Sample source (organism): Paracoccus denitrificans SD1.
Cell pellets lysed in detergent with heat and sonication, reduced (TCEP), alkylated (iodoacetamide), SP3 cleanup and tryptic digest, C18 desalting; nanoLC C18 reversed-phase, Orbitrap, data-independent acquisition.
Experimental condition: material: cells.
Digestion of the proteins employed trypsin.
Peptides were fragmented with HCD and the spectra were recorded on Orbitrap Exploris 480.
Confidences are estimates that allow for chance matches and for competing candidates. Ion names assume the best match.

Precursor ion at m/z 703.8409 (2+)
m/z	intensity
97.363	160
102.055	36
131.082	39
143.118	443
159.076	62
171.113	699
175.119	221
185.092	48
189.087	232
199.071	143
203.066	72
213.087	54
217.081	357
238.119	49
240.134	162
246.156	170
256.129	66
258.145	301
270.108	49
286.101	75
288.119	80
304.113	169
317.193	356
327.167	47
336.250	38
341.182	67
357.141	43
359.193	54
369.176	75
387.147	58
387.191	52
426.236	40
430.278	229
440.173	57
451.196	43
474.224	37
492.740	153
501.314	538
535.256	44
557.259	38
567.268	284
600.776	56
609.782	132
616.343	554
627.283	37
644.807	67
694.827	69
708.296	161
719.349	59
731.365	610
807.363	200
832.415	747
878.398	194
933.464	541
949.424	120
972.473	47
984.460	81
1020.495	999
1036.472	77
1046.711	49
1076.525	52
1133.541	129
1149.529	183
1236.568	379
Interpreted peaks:
| m/z | ion |
|---|---|
| 102.06 | imm E |
| 131.08 | int AS-CO |
| 143.12 | a2 |
| 159.08 | int AS |
| 171.11 | b2 |
| 175.12 | y1 |
| 189.09 | int ST |
| 199.07 | int SE-H2O |
| 217.08 | int SE |
| 240.13 | b3-H2O |
| 246.16 | y2 |
| 258.15 | b3 |
| 270.11 | int ASE-H2O |
| 286.10 | int SES-H2O |
| 288.12 | int ASE |
| 304.11 | int SES |
| 317.19 | y3 |
| 359.19 | a4 |
| 369.18 | b4-H2O |
| 387.19 | b4 |
| 430.28 | y4 |
| 474.22 | b5 |
| 501.31 | y5 |
| 557.26 | b6-H2O |
| 609.78 | y12-H2O 2+ |
| 616.34 | y6 |
| 731.37 | y7 |
| 832.42 | y8 |
| 933.46 | y9 |
| 1020.50 | y10 |
| 1149.53 | y11 |
| 1236.57 | y12 |
Call: VASESTTDN[+0.9840]AIAAR
Confidence in the match: secure, 99%
Formula: C56H95N17O25
Calculated monoisotopic mass: 1405.6685 Da
Intensity explained: 76%
Cleavages seen: 12 of 13
Neutral mass: 1405.667 Da